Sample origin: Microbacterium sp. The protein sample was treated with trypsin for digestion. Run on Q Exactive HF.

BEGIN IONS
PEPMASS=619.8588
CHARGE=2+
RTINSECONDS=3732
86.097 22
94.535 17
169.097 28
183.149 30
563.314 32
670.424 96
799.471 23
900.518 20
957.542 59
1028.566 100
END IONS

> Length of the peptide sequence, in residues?
A total of 12 residues.

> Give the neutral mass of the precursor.
A neutral mass of 1237.703 Da follows from (m/z − 1.00728) × 2.

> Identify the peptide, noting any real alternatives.
IPAGTEPTLALR, probability 99%

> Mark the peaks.
* 670.424 = y6
* 799.471 = y7
* 900.518 = y8
* 957.542 = y9
* 1028.566 = y10
* 563.314 = y11^2
* 183.149 = a2
* 169.097 = int(PA)
* 86.097 = imm. L/I

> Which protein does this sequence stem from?
DUF917 domain-containing protein (MTE01_23660, A0A4Y3QMS8, Microbacterium testaceum), residues 74 to 85 (shared; other genes: 2).

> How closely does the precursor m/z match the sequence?
Theory gives m/z 619.8588; the error is then 0.0 ppm.

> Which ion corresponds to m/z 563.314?
The peak at m/z 563.314 is the ion y11^2, which here means the last 11 residues (PAGTEPTLALR), charge 2+.

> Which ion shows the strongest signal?
m/z: 1028.566 | Ion: y10 | Description: the last 10 residues (AGTEPTLALR), charge 1+